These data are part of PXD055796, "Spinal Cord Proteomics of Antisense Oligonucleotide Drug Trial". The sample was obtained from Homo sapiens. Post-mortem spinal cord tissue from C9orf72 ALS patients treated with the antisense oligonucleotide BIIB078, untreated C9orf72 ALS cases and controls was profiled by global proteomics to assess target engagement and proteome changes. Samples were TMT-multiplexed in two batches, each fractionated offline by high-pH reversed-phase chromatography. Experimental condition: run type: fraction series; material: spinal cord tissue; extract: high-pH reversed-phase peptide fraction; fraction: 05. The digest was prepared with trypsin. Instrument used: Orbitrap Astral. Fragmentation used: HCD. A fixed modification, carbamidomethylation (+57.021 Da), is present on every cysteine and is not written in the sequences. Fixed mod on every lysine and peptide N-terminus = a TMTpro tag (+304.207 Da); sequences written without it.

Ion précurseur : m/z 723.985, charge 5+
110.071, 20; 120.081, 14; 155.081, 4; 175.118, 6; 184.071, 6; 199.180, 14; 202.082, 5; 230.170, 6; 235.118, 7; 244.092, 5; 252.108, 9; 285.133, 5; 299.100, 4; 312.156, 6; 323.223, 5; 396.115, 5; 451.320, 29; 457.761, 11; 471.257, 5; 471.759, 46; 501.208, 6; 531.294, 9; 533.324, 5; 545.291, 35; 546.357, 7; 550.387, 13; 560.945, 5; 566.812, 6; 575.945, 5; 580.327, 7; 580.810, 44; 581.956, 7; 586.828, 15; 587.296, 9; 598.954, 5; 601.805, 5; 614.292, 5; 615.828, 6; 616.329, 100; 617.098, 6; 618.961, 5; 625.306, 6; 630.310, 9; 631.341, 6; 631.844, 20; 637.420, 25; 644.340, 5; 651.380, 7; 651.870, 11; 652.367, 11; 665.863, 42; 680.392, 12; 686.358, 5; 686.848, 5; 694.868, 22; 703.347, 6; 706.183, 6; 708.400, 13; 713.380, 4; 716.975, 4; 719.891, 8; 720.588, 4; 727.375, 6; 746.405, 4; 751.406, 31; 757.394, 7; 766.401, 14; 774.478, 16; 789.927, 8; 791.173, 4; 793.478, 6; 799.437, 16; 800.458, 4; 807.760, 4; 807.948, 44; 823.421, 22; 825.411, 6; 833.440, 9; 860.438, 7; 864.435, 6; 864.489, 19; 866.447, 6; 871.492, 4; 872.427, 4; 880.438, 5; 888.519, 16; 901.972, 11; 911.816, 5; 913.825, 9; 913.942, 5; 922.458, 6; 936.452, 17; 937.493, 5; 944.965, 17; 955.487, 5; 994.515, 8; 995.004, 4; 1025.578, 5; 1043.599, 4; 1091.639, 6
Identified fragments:
y1 +K: 451.320
y2 +V: 550.387
y3 +S: 637.420
y4 +H: 774.478
y5 +N: 888.519
y6 +H: 1025.578
y7^2 +F: 586.828
y8^2 +D: 644.340
y9^2 +T: 694.868
y10^2 +I: 751.406
y11^2 +I: 807.948
y12^2 +I: 864.489
b3 +QFA: 651.380
b4 +G: 708.400
b6^2 +PH: 471.759
b7^2 +F: 545.291
b8^2 +A: 580.810
b9^2 +A: 616.329
b10^2 +V: 665.863
b12^2 +NS: 766.401
b13^2 +N: 823.421
b14^2 +N: 880.438
b15^2 +E: 944.965
y5-NH3: 871.492
y9-NH3^2: 686.358
y11-NH3^2: 799.437
b12-H2O^2: 757.394
b15-NH3^2: 936.452
int GP: 155.081
int NS-H2O: 184.071
int NS: 202.082
int PH: 235.118
int NE: 244.092
int HN: 252.108
int HF: 285.133
int TDFH: 501.208
imm(H): 110.071
imm(F): 120.081
Candidate: QFAGPHFAAVNSNNEIIITDFHNHSVK
Confidence in the match: 0.98
Modifications: only the fixed ones; Molecular formula: C151[13C]14H249N41[15N]4O46; Theoretical neutral mass: 3614.8879 Da; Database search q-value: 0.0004; Protein's organism: Homo sapiens; Precursor neutral mass: 3614.889 Da; Residues the ladder does not order: Q1-A3, P5-H6, N11-S12